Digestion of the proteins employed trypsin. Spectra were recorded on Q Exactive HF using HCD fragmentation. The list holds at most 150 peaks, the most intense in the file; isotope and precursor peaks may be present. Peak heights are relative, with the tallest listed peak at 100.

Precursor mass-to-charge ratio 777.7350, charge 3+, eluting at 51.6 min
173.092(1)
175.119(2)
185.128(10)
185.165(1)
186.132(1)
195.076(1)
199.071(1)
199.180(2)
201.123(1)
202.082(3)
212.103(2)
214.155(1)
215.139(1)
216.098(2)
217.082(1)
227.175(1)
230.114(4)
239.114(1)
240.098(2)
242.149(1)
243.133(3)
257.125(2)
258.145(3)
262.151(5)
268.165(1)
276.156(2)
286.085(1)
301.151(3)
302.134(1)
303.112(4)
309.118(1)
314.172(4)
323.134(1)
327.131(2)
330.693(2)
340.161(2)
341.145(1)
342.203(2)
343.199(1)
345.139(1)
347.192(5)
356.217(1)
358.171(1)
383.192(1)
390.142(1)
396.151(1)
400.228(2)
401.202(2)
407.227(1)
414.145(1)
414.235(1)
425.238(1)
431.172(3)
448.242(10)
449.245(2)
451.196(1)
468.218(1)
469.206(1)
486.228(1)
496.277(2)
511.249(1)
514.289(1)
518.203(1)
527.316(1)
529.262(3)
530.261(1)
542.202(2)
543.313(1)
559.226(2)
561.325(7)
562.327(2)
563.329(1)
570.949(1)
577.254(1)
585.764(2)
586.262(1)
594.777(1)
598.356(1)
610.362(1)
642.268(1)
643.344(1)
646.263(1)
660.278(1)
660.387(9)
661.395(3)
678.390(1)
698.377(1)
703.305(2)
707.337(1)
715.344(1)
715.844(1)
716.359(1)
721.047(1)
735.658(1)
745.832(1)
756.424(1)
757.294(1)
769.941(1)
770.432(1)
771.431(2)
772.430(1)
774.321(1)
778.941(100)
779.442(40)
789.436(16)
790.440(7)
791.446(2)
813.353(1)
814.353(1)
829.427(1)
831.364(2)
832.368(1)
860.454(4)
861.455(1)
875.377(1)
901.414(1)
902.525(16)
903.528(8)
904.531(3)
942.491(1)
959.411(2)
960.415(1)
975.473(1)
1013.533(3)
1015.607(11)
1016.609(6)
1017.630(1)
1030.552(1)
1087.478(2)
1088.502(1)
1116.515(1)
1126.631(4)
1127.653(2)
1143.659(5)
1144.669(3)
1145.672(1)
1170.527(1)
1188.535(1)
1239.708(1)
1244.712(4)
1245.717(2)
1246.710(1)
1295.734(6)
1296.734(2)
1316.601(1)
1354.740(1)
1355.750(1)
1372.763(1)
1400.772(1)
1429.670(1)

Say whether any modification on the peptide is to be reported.
Yes, this peptide has propionamide on C6.

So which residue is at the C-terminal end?
It is lysine (K).

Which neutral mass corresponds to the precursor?
From (m/z − 1.00728) × 3 we get 2330.183 Da.

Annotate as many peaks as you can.
y2 276.16, y3 347.19, y4 448.24, y5 561.33, y6 660.39, y7 789.44, y8 902.53, y9 1015.61, y10 1143.66, y11 1244.71, y12 1372.76, y18+++ 716.36, b2 185.13, b3 314.17, b4 401.20, b5 529.26, b6 703.31, b7 831.36, b8 959.41, b9 1087.48, b10 1188.54, b11 1316.60, b12 1429.67, y2-H2O 258.15, y5-H2O 543.31, y7-H2O 771.43, y10-NH3 1126.63, y12-H2O 1354.74, b4-H2O 383.19, b5-H2O 511.25, b7-H2O 813.35, b10-H2O 1170.53, int. TA 173.09, int. ES-H2O 199.07, int. LI-CO 199.18, int. QT-H2O 212.10, int. QL-CO 214.16, int. LT 215.14, int. SQ 216.10, int. ES 217.08, int. LI 227.18, int. QT 230.11, int. QL 242.15, int. LE 243.13, int. QQ 257.13, int. TAE 302.13, int. QC(pam) 303.11, int. ESQ-H2O 327.13, int. QQT-H2O 340.16, int. IEV 342.20, int. TQL 343.20, int. ESQ 345.14, int. LIE 356.22, int. QQT 358.17, int. SQC(pam) 390.14, int. QC(pam)Q 431.17, int. QQQT 486.23, int. SQC(pam)Q 518.20, int. QC(pam)QQ 559.23, b2 13C 186.13, y4 13C 449.25, b5 13C 530.26, y5 13C 562.33, y5 13C2 563.33, y6 13C 661.40, y7-H2O 13C 772.43, y7 13C 790.44, y7 13C2 791.45, b7-H2O 13C 814.35, b7 13C 832.37, y8 13C 903.53, y8 13C2 904.53, b8 13C 960.42, y9 13C 1016.61, y10 13C 1144.67, y10 13C2 1145.67, y11 13C 1245.72, y11 13C2 1246.71, y12-H2O 13C 1355.75

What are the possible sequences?
ALESQC(pam)QQQTQLIEVLTAEK (probable)